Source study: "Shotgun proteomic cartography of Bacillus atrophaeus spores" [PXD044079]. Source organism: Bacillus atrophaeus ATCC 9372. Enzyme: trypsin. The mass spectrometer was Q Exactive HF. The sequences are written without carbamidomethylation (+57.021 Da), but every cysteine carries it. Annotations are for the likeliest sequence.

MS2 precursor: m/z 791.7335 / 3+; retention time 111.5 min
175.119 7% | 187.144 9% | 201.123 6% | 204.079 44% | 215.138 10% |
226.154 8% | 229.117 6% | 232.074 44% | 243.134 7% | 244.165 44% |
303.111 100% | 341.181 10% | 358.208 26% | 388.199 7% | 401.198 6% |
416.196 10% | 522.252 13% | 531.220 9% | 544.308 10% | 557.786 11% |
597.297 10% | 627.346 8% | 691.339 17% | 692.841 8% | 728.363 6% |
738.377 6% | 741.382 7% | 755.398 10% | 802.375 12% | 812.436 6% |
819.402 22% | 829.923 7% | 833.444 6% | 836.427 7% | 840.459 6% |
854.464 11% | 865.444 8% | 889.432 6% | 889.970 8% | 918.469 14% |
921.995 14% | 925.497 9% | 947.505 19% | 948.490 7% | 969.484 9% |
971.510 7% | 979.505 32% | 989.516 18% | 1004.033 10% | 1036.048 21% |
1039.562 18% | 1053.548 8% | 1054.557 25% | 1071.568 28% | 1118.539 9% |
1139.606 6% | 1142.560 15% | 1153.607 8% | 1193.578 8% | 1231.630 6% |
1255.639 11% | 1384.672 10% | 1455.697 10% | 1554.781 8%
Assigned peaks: y2 +PK at 244.17, y3 +N at 358.21, y5 +SV at 544.31, y6 +M[+15.9949] at 691.34, y7 +Q at 819.40, y8 +V at 918.47, y9 +A at 989.52, y10 +E at 1118.54, y11 +L at 1231.63, y15++ at 829.92, y16++ +A at 865.44, y17++ +L at 922.00, y18++ +D at 979.51, y19++ +I at 1036.05, y20++ +A at 1071.57, b2 +CA at 232.07, b3 +A at 303.11, b4 +I at 416.20, b5 +D at 531.22, b10++ at 522.25, b11 +V at 1142.56, b12 +L at 1255.64, b13 +E at 1384.67, b13++ at 692.84, b14++ +A at 728.36, b15 +V at 1554.78, y2-H2O at 226.15, y3-NH3 at 341.18, y6-CH4SO at 627.35, y7-CH4SO at 755.40, y7-NH3 at 802.38, y7-H2O++ at 401.20, y9-H2O at 971.51, y16-CH4SO++ at 833.44, y18-CH4SO++ at 947.51, y20-CH4SO++ at 1039.56, a2 at 204.08, a4 at 388.20, internal-ID-CO at 201.12, internal-LE-CO at 215.14, internal-ID at 229.12, internal-LE at 243.13
Putative IDs:
1. CAAIDLAGRDVLEAVQM[+15.9949]SVNPK	secure, 99%
Formula: C99H169N29O34S2
Calculated monoisotopic mass: 2372.1828 Da
Mass error: -1.7 ppm
Share of listed intensity explained: 78%
Backbone bonds with an ion: 16 of 21
Protein match: Flotillin-like protein FloA (floA, A0ABM5LZ58)
Position in protein: 110-131
Species: Bacillus atrophaeus
Neutral mass: 2372.179 Da